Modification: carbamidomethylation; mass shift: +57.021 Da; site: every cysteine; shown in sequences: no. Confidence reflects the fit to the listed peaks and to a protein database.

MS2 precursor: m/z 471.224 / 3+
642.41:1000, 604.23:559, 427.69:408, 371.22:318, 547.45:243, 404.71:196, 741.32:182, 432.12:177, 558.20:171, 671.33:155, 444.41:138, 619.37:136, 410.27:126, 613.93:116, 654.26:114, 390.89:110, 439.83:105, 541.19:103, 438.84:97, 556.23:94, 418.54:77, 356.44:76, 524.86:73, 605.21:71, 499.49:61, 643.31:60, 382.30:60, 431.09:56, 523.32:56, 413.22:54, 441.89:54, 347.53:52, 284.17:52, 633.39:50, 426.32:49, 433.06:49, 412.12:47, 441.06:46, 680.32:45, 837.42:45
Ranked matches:
#1 KGDQELHGDQT[Formyl]R	85%
Modifications: formylation on T11; Calculated monoisotopic mass: 1410.6488 Da; Matched intensity: 69%; Bonds covered: 8 of 11; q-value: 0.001; Order not shown by the fragments: Q4-E5, G8-D9, Q10-T11
Annotated peaks: y_3 at 432.12, y_5 at 604.23, y_6 at 741.32, y_6++ at 371.22, y_7++ at 427.69, y_9++ at 556.23, y_10++ at 613.93, y_11++ at 642.41, b_5 at 558.20, b_6 at 671.33, b_7++ at 404.71, b_11++ at 619.37, b_3-NH3 at 284.17, b_4-NH3 at 412.12, b_5-NH3 at 541.19, b_6-NH3 at 654.26, y_3 13C at 433.06, y_5 13C at 605.21

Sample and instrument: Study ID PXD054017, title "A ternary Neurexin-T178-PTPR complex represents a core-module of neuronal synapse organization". Species listed for the study: Mus musculus and Rattus norvegicus. Proteolytic enzyme: trypsin. Ion dissociation was performed by CID. Fragment m/z values are accurate only to about 0.5.